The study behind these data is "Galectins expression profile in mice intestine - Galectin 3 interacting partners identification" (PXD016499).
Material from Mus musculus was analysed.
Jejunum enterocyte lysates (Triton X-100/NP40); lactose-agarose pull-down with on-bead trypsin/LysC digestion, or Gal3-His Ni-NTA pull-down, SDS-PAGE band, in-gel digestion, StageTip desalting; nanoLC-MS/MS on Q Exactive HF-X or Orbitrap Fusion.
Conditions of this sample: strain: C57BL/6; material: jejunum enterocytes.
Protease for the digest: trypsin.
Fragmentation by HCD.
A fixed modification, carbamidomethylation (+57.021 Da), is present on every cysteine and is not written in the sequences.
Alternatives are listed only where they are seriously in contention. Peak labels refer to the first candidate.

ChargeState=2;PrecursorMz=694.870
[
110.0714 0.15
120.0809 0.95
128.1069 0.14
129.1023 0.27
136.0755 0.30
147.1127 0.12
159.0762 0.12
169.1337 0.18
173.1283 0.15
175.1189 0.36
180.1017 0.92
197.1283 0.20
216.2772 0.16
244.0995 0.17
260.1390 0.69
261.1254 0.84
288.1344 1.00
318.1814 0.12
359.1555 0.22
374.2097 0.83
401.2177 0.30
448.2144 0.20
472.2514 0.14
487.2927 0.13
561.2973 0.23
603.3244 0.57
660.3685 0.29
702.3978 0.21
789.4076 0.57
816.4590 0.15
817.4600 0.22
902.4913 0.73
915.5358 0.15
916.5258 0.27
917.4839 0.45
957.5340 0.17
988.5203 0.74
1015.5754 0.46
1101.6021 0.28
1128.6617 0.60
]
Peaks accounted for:
y1 +R: 175.1189
y5: 603.3244
y6 +V: 702.3978
y8 +SQ: 917.4839
y9 +A: 988.5203
y10 +L: 1101.6021
b2 +[Delta:H(2)C(2)]-NF: 288.1344
b3 +L: 401.2177
b4 +A: 472.2514
a2: 260.1390
immonium F: 120.0809
Candidate sequences: {"[Delta:H(2)C(2)]-NFLASQVPFPSR": 0.85, "something unlisted": 0.15}
PTMs: an acetaldehyde adduct on the N-terminus | Explained intensity: 39% | Bonds covered: 6 of 11 | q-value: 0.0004 | Source protein: 3-hydroxyacyl-CoA dehydrogenase type-2 (Hsd17b10, O08756) | Location: 215-226 | Taxon: Mus musculus | Precursor neutral mass: 1387.725 Da | Order not shown by the fragments: N1-F2, S5-Q6, P8-S11